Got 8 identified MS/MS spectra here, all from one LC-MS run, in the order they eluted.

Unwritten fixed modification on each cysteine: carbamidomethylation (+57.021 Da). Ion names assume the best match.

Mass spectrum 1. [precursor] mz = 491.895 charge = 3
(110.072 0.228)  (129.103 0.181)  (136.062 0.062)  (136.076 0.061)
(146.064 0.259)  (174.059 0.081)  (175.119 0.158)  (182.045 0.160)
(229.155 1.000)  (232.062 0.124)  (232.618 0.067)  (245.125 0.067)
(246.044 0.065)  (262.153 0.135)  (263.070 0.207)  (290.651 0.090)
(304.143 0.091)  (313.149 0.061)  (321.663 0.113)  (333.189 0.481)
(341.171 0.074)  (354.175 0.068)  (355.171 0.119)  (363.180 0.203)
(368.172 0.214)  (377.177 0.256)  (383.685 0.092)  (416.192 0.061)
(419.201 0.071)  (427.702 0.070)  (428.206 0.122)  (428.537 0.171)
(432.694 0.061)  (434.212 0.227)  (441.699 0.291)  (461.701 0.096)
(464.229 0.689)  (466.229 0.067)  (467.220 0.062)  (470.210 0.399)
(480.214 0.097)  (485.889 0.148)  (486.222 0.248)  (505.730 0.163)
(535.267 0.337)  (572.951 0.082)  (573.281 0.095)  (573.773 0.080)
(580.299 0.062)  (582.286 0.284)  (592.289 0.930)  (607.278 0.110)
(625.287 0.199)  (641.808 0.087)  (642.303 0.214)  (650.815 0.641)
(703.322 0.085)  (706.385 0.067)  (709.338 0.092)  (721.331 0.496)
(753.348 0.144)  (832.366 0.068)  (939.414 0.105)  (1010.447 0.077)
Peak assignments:
imm(H) 110.072
a1+ 146.064
b1+ 174.059
y1+ 175.119
y4++ 232.618
y2-NH3+ 245.125
y2+ 262.153
b5-H2O++ 304.143
b5++ 313.149
y3+ 333.189
b6-H2O++ 368.172
b6++ 377.177
y8-H2O++ 416.192
b7-H2O++ 432.694
y12+++ 434.212
b7++ 441.699
b8-NH3++ 461.701
y4+ 464.229
b3+ 467.220
b8++ 470.210
parent-H2O+++ 485.889
parent-NH3+++ 486.222
b9++ 505.730
y5+ 535.267
y11-H2O++ 573.281
y11-NH3++ 573.773
y11++ 582.286
y6+ 592.289
b5-H2O+ 607.278
b5+ 625.287
y12-H2O++ 641.808
y12-NH3++ 642.303
y12++ 650.815
y7-H2O+ 703.322
y7+ 721.331
b6+ 753.348
y8-NH3+ 832.366
b8+ 939.414
b9+ 1010.447
Ranked matches: {"(+42.01)-MHRGTQEGAMASR": 0.99}
Modified residues: acetylation on the N-terminus
Elemental formula: C57H96N22O20S2

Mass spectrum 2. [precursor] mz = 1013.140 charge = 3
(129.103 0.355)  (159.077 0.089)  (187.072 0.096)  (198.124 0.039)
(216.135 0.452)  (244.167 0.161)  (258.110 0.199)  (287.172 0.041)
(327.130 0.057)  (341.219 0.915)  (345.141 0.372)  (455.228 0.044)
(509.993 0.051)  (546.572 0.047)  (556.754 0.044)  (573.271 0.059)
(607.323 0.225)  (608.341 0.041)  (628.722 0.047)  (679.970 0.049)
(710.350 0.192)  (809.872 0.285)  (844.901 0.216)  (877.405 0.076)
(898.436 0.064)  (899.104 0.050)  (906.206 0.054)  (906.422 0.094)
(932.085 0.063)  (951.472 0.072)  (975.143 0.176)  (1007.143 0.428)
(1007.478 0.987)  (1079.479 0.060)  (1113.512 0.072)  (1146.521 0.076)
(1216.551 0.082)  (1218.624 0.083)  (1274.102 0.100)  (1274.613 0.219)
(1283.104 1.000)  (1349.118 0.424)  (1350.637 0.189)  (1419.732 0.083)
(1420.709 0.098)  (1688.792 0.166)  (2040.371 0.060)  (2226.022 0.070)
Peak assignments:
y1-H2O+ 129.103
a2+ 159.077
b2+ 187.072
internal SK-H2O 198.124
internal SK 216.135
y2+ 244.167
b3+ 258.110
internal ASK 287.172
b4-H2O+ 327.130
y3+ 341.219
b4+ 345.141
b5-H2O+ 455.228
y5+ 607.323
y14++ 710.350
b17++ 809.872
y17++ 844.901
parent-H2O+++ 1007.143
parent-NH3+++ 1007.478
y11+ 1218.624
y26-H2O++ 1274.102
y26-H2O++ isotope 1274.613
y26++ 1283.104
b28++ 1349.118
y17+ 1688.792
Ranked matches: {"DAASKPSGEGSFSKPGDGGSPSKPSDHEPPK": 0.90}
Modified residues: none
Elemental formula: C128H197N37O49

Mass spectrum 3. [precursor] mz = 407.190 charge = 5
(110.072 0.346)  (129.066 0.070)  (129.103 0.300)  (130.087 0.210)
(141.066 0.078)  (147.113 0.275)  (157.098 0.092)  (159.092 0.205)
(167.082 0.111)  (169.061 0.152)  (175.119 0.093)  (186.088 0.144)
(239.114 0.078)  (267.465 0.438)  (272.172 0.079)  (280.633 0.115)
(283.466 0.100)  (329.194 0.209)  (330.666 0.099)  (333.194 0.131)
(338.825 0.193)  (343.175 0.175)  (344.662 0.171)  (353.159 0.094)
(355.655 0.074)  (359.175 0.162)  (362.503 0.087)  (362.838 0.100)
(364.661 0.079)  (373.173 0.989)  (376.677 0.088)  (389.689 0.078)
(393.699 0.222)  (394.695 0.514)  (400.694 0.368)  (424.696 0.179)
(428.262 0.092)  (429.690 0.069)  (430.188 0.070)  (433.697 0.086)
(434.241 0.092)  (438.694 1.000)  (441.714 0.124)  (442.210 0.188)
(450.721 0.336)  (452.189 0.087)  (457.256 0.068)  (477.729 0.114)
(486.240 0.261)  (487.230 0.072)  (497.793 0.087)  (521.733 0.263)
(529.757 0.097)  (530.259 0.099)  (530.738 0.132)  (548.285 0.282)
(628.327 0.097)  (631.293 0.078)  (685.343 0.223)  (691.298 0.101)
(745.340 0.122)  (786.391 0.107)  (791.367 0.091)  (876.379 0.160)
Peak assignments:
imm(H) 110.072
y1-H2O+ 129.103
y1-NH3+ 130.087
y1+ 147.113
imm(W) 159.092
b2-NH3+ 169.061
b2+ 186.088
internal TH 239.114
y2+ 333.194
y5++ 343.175
b6++ 344.662
internal NTH 353.159
b7-NH3++ 364.661
b7++ 373.173
y6++ 393.699
b8-H2O++ 429.690
b8-H2O++ isotope 430.188
y3+ 434.241
b8++ 438.694
y7-H2O++ 441.714
y7-NH3++ 442.210
y7++ 450.721
b4+ 452.189
y8-NH3++ 477.729
y8++ 486.240
b10-H2O++ 521.733
y9++ 529.757
y9++ isotope 530.259
b10++ 530.738
y4+ 548.285
y5+ 685.343
b7+ 745.340
y6+ 786.391
b8+ 876.379
Ranked matches: {"GQHEVHGMPSANTHNTWK with an M+1 precursor": 0.90}
Modified residues: none
Elemental formula: C86H127N29O27S

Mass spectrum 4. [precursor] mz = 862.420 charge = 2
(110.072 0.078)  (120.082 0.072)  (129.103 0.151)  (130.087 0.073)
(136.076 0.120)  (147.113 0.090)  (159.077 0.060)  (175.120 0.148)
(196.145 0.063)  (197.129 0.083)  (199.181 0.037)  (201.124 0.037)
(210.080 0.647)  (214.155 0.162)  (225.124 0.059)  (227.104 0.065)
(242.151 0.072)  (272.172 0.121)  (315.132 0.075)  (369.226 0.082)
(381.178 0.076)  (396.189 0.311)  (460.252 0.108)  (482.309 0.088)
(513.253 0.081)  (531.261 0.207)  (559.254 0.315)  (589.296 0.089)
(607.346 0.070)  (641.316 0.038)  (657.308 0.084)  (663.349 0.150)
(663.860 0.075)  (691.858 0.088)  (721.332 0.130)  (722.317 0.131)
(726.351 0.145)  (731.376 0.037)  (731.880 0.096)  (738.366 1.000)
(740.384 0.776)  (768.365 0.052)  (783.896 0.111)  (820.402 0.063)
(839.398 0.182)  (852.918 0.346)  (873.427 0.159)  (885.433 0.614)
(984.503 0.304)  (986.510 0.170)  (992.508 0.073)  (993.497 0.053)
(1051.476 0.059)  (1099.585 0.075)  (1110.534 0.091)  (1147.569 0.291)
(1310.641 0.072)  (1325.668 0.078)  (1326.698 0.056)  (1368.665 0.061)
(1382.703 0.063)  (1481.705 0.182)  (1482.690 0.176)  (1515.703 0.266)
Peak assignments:
imm(H) 110.072
imm(F) 120.082
imm(Y) 136.076
internal AS 159.077
y1+ 175.120
a2+ 214.155
b2-NH3+ 225.124
b2+ 242.151
b5-NH3+ 396.189
y4+ 513.253
b6-NH3+ 559.254
y6+ 641.316
b7-H2O+ 721.332
b7-NH3+ 722.317
y7+ 738.366
b8-H2O+ 820.402
parent-H2O++ 852.918
y8+ 885.433
y9+ 984.503
y10+ 1147.569
y11+ 1310.641
y14+ 1481.705
Ranked matches: {"QLGGGYYVFPGASHNR with an M+1 precursor": 0.90}
Modified residues: none
Elemental formula: C78H111N23O22

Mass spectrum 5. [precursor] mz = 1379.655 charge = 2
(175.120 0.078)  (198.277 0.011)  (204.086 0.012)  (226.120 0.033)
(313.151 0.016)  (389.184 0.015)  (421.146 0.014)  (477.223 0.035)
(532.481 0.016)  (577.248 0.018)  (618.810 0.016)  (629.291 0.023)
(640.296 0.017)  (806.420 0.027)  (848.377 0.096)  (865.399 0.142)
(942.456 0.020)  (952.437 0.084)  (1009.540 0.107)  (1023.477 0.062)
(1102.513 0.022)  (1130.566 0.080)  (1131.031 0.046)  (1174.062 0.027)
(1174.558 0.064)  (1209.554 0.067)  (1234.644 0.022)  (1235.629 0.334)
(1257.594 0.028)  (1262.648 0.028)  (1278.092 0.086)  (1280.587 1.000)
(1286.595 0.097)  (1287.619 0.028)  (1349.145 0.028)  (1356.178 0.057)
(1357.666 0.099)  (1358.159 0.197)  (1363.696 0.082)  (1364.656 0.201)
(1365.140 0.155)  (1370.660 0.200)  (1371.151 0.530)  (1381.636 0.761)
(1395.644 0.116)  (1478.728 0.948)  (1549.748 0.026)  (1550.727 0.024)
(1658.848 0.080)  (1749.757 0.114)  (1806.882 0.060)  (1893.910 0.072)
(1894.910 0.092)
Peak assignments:
y1+ 175.120
internal PQ 226.120
internal PQS 313.151
internal PGAY 389.184
y5+ 477.223
internal PGAYGM 577.248
y6+ 640.296
y9-NH3+ 848.377
y9+ 865.399
y10+ 952.437
b10+ 1009.540
y11+ 1023.477
y23++ 1174.062
y23++ isotope 1174.558
y12+ 1209.554
b12+ 1234.644
y25-NH3++ 1278.092
y13+ 1280.587
y25++ 1286.595
b13+ 1363.696
parent-H2O++ 1370.660
parent-NH3++ 1371.151
b14+ 1478.728
b15+ 1549.748
y17+ 1749.757
b17+ 1806.882
b18+ 1893.910
b18+ isotope 1894.910
Ranked matches: {"SVPQSGPTVRPQEDAWASPGAYGMGGR": 0.99}
Modified residues: none
Elemental formula: C118H180N36O39S

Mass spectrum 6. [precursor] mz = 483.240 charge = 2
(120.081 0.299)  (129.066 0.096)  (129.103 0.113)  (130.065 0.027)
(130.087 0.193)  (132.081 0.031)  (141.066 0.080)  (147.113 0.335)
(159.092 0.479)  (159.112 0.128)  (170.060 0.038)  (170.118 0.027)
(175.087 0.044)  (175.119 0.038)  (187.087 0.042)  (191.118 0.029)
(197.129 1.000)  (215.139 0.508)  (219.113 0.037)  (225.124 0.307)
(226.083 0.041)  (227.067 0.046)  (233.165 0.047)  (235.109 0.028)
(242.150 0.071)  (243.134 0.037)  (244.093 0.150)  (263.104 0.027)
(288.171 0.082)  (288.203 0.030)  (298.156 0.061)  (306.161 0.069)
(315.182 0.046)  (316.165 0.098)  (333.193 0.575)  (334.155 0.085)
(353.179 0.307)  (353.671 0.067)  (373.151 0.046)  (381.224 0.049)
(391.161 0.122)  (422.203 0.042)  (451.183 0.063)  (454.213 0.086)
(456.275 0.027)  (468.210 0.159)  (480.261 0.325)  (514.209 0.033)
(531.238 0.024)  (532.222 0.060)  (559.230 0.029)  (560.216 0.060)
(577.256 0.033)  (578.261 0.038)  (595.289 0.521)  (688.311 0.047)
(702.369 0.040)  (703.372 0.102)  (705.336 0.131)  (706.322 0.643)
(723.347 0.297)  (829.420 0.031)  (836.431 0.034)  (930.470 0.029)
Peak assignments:
imm(F) 120.081
y1-H2O+ 129.103
y1-NH3+ 130.087
y1+ 147.113
imm(W) 159.092
a2+ 215.139
b2-H2O+ 225.124
internal DF-CO 235.109
internal LQ 242.150
b2+ 243.134
internal QD 244.093
internal DF 263.104
internal FW-CO 306.161
y2-H2O+ 315.182
y2-NH3+ 316.165
y2+ 333.193
internal FW 334.155
b3-H2O+ 353.179
internal QDF 391.161
b4-H2O+ 468.210
y3+ 480.261
y4-NH3+ 578.261
y4+ 595.289
y5-H2O+ 705.336
y5-NH3+ 706.322
y5+ 723.347
y6+ 836.431
Ranked matches: {"Q(+0.98)LQDFWK": 0.99}
Modified residues: deamidation on Q1
Elemental formula: C46H64N10O13

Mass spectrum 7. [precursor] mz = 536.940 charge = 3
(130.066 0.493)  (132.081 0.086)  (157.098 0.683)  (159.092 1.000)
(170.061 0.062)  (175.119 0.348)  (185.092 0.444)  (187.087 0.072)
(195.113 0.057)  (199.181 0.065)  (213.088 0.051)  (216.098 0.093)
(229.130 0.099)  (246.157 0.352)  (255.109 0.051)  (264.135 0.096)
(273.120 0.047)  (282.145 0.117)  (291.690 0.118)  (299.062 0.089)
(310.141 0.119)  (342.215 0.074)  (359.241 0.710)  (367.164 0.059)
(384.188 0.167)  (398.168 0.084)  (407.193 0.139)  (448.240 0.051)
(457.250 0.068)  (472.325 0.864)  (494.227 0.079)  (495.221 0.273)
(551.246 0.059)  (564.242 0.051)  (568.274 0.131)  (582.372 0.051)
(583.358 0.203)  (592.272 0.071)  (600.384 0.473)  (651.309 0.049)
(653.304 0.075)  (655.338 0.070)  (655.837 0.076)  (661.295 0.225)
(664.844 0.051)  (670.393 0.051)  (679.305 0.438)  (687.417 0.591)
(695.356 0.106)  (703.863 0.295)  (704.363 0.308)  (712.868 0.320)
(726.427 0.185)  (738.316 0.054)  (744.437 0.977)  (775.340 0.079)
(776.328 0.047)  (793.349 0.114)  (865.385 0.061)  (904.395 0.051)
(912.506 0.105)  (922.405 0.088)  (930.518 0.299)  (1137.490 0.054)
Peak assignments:
a2+ 157.098
imm(W) 159.092
y1+ 175.119
b2+ 185.092
internal PP 195.113
internal PD 213.088
internal SQ 216.098
y2-NH3+ 229.130
y2+ 246.157
internal GSQ-H2O 255.109
b3-H2O+ 264.135
internal GSQ 273.120
b3+ 282.145
internal PPD 310.141
y3-NH3+ 342.215
y3+ 359.241
internal PPDG 367.164
internal PDGQ 398.168
internal PPPD 407.193
y8-NH3++ 457.250
y4+ 472.325
b5+ 494.227
internal PPDGQ 495.221
b6+ 551.246
y5-NH3+ 583.358
internal PPPDGQ 592.272
y5+ 600.384
a7+ 651.309
y12-H2O++ 655.338
y12-H2O++ isotope 655.837
b7-H2O+ 661.295
y6-NH3+ 670.393
b7+ 679.305
y6+ 687.417
y13-H2O++ 703.863
y13-H2O++ isotope 704.363
y13++ 712.868
y7-H2O+ 726.427
y7+ 744.437
b8+ 865.385
b9-H2O+ 904.395
y8-H2O+ 912.506
b9+ 922.405
y8+ 930.518
b11+ 1137.490
Ranked matches: {"SPPPDGQWGSQLLAR": 0.90}
Modified residues: none
Elemental formula: C71H109N21O22

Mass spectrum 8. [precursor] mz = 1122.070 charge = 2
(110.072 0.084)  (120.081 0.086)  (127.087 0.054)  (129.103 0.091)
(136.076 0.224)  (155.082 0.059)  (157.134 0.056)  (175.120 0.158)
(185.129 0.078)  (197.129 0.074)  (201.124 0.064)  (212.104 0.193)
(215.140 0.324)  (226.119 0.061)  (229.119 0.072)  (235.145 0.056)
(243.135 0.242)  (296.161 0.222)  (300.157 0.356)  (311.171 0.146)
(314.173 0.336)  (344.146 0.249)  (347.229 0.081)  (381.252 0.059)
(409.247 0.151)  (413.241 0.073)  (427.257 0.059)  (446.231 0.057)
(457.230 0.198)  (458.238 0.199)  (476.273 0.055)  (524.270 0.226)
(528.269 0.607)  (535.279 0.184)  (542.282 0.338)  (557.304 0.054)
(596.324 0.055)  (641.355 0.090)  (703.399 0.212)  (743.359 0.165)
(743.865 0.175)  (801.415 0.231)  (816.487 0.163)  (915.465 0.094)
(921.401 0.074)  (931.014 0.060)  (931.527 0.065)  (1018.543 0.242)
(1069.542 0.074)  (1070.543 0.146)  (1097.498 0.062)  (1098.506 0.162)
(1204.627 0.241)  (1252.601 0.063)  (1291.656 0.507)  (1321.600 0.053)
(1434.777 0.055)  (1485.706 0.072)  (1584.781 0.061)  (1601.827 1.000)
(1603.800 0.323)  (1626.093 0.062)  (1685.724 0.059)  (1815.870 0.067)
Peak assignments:
y1-H2O+ 129.103
internal IA-CO 157.134
internal IA 185.129
internal VP 197.129
internal SI 201.124
internal PN 212.104
a2+ 215.140
internal ID 229.119
b2+ 243.135
b3-H2O+ 296.161
internal AID 300.157
internal VPN 311.171
b3+ 314.173
y3+ 347.229
b4-H2O+ 409.247
internal IAID 413.241
b4+ 427.257
y4+ 476.273
b5-H2O+ 524.270
b5+ 542.282
b6+ 641.355
y7+ 703.399
y15++ 801.415
y8+ 816.487
y9+ 931.527
y10+ 1018.543
y11+ 1204.627
y12+ 1291.656
y15-NH3+ 1584.781
y15+ 1601.827
Ranked matches: {"EIAIDVPNVSWSDIGGLESIK with an M+1 precursor": 0.90}
Modified residues: none
Elemental formula: C100H160N24O34

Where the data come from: The specimen is from Homo sapiens. Digestion protease: trypsin. MS/MS fragmentation: HCD.